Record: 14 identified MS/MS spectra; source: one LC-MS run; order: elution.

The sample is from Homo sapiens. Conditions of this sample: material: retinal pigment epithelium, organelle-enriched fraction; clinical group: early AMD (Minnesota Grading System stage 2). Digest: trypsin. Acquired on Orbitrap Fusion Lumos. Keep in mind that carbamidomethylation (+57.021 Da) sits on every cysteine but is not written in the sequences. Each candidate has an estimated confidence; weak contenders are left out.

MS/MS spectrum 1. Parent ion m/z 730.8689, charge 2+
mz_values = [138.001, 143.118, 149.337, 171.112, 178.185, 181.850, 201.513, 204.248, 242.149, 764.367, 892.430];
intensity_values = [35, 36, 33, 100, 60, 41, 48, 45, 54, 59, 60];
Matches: {"AVAAQQQESATTQK": 0.90}
Calculated monoisotopic mass: 1459.7267 Da
What each peak is:
143.118 a2
171.112 b2
242.149 b3
764.367 y7
892.430 y8

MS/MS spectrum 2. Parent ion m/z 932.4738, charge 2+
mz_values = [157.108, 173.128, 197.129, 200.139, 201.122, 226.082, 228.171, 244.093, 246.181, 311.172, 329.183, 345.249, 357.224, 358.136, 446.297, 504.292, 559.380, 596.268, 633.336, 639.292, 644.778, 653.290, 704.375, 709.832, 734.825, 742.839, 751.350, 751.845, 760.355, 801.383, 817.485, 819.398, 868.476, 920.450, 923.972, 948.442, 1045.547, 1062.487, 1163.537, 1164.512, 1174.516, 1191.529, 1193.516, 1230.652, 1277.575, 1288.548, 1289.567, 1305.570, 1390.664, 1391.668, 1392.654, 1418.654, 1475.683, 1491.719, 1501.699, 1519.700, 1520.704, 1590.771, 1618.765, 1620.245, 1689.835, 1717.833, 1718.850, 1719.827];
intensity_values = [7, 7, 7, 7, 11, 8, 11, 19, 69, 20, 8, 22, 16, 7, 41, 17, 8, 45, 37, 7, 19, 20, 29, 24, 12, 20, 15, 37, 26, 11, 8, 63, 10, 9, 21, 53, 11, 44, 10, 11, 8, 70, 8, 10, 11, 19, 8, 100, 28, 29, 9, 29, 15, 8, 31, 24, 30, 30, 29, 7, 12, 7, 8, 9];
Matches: {"RVTFEADENENITVVK": 0.99}
Calculated monoisotopic mass: 1862.9374 Da
What each peak is:
173.128 internal-VT-CO
201.122 internal-VT
226.082 internal-EN-H2O
228.171 y2-H2O
244.093 internal-EN
246.181 y2
311.172 internal-NIT-H2O
329.183 internal-NIT
345.249 y3
357.224 b3
358.136 internal-NEN
446.297 y4
504.292 b4
559.380 y5
596.268 b10++
633.336 b5
644.778 b11-NH3++
653.290 b11++
704.375 b6
709.832 b12++
751.350 b13-H2O++
751.845 b13-NH3++
760.355 b13++
801.383 b7-H2O
819.398 b7
920.450 a8
948.442 b8
1045.547 y9
1062.487 b9
1163.537 a10
1191.529 b10
1277.575 a11
1288.548 b11-NH3
1305.570 b11
1390.664 a12
1391.668 a12 13C
1418.654 b12
1501.699 b13-H2O
1519.700 b13
1520.704 b13 13C
1590.771 y14-H2O
1618.765 b14
1689.835 y15-H2O
1717.833 b15
1718.850 b15 13C

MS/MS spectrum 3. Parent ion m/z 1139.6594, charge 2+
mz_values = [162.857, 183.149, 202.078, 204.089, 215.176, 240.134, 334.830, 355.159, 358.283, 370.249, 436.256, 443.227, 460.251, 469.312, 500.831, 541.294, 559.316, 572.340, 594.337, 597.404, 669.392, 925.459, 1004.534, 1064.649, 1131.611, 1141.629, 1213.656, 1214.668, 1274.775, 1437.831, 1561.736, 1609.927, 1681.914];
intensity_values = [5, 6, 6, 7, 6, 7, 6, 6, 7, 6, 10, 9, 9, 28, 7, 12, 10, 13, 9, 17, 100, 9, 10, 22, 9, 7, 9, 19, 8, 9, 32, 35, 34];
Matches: {"KQLVKPEQLPIYTAPPLQSK": 0.90}
Calculated monoisotopic mass: 2277.3097 Da
What each peak is:
240.134 b2-NH3
355.159 internal-PEQ
370.249 b3
436.256 internal-PPLQ
469.312 b4
559.316 y10++
572.340 y5
597.404 b5
669.392 y6
1004.534 y9
1064.649 b9
1214.668 y11
1274.775 b11
1437.831 b12
1609.927 b14
1681.914 y15

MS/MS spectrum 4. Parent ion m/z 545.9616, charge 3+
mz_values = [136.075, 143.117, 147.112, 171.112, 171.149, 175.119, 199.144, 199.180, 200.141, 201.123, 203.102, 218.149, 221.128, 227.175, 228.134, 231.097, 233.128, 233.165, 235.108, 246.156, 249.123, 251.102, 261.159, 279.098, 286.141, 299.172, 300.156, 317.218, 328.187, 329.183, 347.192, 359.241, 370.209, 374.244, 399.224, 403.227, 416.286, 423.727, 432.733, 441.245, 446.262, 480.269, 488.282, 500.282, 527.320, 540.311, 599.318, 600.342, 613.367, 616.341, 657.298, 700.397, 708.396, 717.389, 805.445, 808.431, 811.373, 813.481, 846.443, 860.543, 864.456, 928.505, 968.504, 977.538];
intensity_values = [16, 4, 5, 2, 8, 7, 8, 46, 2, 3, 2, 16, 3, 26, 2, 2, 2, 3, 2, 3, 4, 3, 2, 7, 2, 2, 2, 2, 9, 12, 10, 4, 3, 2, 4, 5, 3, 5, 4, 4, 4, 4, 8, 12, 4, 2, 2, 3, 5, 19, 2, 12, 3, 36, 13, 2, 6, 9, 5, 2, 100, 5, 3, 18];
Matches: {"AVQAAVQYPYEVGIK": 0.90}
Calculated monoisotopic mass: 1634.8668 Da
What each peak is:
136.075 imm Y
143.117 a2
147.112 y1
171.112 b2
299.172 b3
317.218 y3
370.209 b4
403.227 y7++
416.286 y4
441.245 b5
527.320 y5-H2O
540.311 b6
708.396 y6
805.445 y7
968.504 y8
Likely co-fragmented peptide: LIFNQKEAK [z=2] - y2 218.149, b2 227.175, y3 347.192, b3 374.244, b5 616.341, y6 717.389, y7 864.456, y8 977.538

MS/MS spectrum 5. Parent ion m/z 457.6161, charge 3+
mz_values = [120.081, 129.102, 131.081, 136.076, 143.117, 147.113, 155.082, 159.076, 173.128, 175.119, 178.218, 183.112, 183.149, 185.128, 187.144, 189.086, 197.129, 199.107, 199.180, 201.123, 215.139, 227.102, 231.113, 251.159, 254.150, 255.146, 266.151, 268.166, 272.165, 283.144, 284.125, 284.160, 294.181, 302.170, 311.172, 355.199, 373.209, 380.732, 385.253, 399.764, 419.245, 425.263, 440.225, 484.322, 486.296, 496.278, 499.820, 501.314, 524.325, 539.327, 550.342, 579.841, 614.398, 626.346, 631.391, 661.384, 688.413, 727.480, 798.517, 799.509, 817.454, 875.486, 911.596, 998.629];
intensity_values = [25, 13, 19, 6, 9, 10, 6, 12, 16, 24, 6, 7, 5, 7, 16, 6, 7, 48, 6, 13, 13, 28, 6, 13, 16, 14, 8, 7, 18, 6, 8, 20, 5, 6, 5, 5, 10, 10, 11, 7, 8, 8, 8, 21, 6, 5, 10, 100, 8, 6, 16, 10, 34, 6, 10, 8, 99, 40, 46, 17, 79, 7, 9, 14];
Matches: {"GTLTSLALLPTKR": 0.99}
Calculated monoisotopic mass: 1369.8293 Da
What each peak is:
131.081 a2
159.076 b2
175.119 y1
251.159 y4++
254.150 b3-H2O
284.160 internal-LTS-H2O
302.170 internal-LTS
355.199 b4-H2O
373.209 b4
399.764 y7++
499.820 y9++
501.314 y4
550.342 y10++
614.398 y5
626.346 b7-H2O
727.480 y6
798.517 y7
911.596 y8
998.629 y9

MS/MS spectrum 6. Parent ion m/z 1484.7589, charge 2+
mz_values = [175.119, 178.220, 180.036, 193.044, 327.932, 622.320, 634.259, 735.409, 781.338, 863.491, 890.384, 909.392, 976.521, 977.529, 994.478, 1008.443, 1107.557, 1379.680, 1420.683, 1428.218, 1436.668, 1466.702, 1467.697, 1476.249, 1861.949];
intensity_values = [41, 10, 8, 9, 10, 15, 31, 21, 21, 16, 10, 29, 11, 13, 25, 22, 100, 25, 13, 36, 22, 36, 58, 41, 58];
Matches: {"IPPLQADKEDPISKSEIVVQFPCSDR": 0.90}
Calculated monoisotopic mass: 2967.5012 Da
What each peak is:
175.119 y1
622.320 internal-PPLQAD
634.259 y5
735.409 b7
781.338 y6
863.491 b8
909.392 y7
1008.443 y8
1107.557 b10
1379.680 y24++
1428.218 y25++
1436.668 y12
1476.249 precursor-NH3++
1861.949 y16

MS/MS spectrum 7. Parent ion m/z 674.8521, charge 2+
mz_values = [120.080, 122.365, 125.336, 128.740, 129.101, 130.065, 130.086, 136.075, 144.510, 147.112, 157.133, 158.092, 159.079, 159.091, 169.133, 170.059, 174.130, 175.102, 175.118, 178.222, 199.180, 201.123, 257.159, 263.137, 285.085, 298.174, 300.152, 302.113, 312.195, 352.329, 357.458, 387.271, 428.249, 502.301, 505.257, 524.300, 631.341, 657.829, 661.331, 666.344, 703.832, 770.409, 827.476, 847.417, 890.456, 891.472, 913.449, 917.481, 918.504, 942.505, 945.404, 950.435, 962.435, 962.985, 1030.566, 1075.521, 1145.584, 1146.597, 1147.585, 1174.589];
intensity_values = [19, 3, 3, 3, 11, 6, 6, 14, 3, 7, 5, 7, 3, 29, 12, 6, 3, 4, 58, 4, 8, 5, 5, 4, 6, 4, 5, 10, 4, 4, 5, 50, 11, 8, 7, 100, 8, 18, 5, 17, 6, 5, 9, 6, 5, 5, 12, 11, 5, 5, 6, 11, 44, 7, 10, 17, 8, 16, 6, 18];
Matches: {"WDLFREDLVR": 0.99}
Calculated monoisotopic mass: 1347.6935 Da
What each peak is:
120.080 imm F
158.092 y1-NH3
159.091 imm W
175.118 y1
257.159 y2-NH3
302.113 b2
387.271 y3
502.301 y4
524.300 y8++
631.341 y5
666.344 precursor-NH3++
770.409 y6-NH3
847.417 b6
917.481 y7-NH3
945.404 b7-NH3
962.435 b7
1030.566 y8-NH3
1075.521 b8
1145.584 y9-NH3
1146.597 a9
1174.589 b9

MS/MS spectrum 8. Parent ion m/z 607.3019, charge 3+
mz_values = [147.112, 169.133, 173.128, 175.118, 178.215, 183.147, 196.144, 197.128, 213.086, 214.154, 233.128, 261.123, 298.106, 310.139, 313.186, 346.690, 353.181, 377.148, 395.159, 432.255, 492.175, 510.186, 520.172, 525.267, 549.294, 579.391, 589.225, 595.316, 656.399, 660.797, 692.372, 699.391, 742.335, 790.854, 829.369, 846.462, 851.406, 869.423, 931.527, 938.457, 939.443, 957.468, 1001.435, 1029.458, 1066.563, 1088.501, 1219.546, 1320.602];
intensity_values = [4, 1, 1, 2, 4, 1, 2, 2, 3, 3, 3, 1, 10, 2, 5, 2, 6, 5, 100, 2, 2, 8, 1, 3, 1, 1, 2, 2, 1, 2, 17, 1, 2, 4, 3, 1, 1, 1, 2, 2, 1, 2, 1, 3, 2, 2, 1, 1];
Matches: {"LPHWTSFCVPYSAVR": 0.90}
Calculated monoisotopic mass: 1818.8876 Da
What each peak is:
175.118 y1
183.147 a2
346.690 y6++
432.255 y4
595.316 y5
692.372 y6
869.423 b7
1029.458 b8

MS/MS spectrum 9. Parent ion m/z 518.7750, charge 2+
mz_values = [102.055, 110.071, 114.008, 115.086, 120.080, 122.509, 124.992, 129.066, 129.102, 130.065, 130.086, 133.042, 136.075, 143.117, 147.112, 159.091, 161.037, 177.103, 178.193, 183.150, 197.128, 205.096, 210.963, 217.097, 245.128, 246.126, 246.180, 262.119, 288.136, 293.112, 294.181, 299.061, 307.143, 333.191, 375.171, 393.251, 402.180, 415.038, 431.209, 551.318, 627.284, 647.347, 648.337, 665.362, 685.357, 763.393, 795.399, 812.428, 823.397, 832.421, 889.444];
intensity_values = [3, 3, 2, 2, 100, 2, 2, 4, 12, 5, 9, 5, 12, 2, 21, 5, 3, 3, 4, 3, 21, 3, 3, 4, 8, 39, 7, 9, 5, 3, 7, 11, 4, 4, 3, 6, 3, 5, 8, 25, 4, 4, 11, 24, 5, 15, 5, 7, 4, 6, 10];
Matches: {"[Gln->pyro-Glu]-QIFNGTFVK": 0.99}
Calculated monoisotopic mass: 1035.5389 Da
What each peak is:
120.080 imm F
129.102 y1-H2O
130.086 y1-NH3
147.112 y1
197.128 a2
246.180 y2
262.119 internal-FN
393.251 y3
551.318 y5
647.347 y6-H2O
648.337 y6-NH3
665.362 y6
795.399 y7-NH3
812.428 y7

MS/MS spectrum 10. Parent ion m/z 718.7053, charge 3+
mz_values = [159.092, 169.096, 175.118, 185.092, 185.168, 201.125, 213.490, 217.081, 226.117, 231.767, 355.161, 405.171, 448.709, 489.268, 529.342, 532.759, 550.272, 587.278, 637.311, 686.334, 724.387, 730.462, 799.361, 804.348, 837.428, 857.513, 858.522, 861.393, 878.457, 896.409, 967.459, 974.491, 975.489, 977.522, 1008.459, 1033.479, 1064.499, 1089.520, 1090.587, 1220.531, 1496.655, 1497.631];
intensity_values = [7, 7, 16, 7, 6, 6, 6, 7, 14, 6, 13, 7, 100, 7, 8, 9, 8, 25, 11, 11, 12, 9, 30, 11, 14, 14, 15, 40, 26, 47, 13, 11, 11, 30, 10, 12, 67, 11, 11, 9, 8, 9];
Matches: {"TPTVPDLPGVLPAPPDGPEER": 0.90}
Calculated monoisotopic mass: 2153.1004 Da
What each peak is:
169.096 internal-PA
175.118 y1
201.125 internal-TV
448.709 y8++
532.759 y10++
587.278 y5
724.387 b7
799.361 y7
878.457 b9
896.409 y8
967.459 y9
977.522 b10
1064.499 y10

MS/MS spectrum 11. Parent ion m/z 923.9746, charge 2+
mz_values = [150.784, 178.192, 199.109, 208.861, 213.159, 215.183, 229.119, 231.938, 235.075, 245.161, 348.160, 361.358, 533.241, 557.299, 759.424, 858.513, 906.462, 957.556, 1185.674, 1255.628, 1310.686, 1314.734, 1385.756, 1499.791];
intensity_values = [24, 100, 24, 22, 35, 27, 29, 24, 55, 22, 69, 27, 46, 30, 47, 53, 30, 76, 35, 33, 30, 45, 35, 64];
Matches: {"M[Oxidation]SINAEEVVVGDLVEVK": 0.90}
Calculated monoisotopic mass: 1845.9394 Da
What each peak is:
213.159 internal-LV
229.119 internal-EV
235.075 b2
348.160 b3
533.241 b5
759.424 y7
957.556 y9
1185.674 y11
1314.734 y12
1385.756 y13
1499.791 y14

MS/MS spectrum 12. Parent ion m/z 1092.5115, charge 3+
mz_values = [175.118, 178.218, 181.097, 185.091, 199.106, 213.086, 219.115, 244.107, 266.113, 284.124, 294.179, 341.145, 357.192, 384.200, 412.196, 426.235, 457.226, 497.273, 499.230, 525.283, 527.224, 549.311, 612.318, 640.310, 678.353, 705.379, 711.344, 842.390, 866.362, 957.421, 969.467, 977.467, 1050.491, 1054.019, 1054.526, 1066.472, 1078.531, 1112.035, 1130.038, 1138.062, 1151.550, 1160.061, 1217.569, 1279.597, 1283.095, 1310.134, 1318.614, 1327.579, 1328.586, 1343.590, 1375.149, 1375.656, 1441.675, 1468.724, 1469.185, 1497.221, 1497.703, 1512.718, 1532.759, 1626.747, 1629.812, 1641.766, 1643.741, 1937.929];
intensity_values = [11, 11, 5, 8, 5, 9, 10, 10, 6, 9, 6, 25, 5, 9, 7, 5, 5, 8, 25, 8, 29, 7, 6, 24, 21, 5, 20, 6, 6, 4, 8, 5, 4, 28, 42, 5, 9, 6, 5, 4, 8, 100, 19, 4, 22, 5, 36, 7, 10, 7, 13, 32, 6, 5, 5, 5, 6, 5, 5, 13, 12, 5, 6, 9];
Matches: {"DPAGWLAMDPDSGQVTAVGTLDREDEQFVR": 0.90}
Calculated monoisotopic mass: 3274.5201 Da
What each peak is:
175.118 y1
185.091 a2
213.086 b2
244.107 internal-GW
266.113 b3-H2O
284.124 b3
341.145 b4
357.192 internal-GWL
412.196 internal-PAGW
499.230 a5
525.283 internal-PAGWL
527.224 b5
549.311 y4
640.310 b6
678.353 y5
711.344 b7
842.390 b8
957.421 b9
1054.019 y19++
1054.526 y19++ 13C
1078.531 y8
1151.550 y21-NH3++
1160.061 y21++
1217.569 y22++
1283.095 y23++
1318.614 y24++
1375.149 y25++
1375.656 y25++ 13C

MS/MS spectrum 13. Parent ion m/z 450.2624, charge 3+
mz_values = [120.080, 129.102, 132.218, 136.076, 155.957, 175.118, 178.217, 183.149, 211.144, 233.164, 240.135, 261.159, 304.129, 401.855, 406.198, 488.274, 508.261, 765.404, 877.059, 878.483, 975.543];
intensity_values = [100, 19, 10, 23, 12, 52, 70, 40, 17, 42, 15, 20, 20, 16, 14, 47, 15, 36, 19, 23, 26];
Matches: {"FIIPLKEWFR": 0.99}
Calculated monoisotopic mass: 1347.7703 Da
What each peak is:
120.080 imm F
175.118 y1
183.149 internal-IP-CO
211.144 internal-IP
233.164 a2
261.159 b2
488.274 y7++
508.261 y3
765.404 y5
878.483 y6
975.543 y7

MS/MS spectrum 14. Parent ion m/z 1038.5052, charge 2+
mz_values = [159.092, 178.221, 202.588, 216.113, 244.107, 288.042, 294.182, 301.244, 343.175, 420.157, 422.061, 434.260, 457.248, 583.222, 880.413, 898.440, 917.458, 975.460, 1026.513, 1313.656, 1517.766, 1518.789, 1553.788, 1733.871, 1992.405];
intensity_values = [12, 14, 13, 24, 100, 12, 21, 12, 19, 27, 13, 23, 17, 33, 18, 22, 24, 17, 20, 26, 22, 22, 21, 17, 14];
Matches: {"GWVTDGFSSLKDYWSTVK": 0.90}
Calculated monoisotopic mass: 2075.0000 Da
What each peak is:
159.092 imm W
216.113 a2
244.107 b2
343.175 b3
434.260 y4
880.413 y7-H2O
898.440 y7
1026.513 y8
1313.656 y11
1517.766 y13
1733.871 y15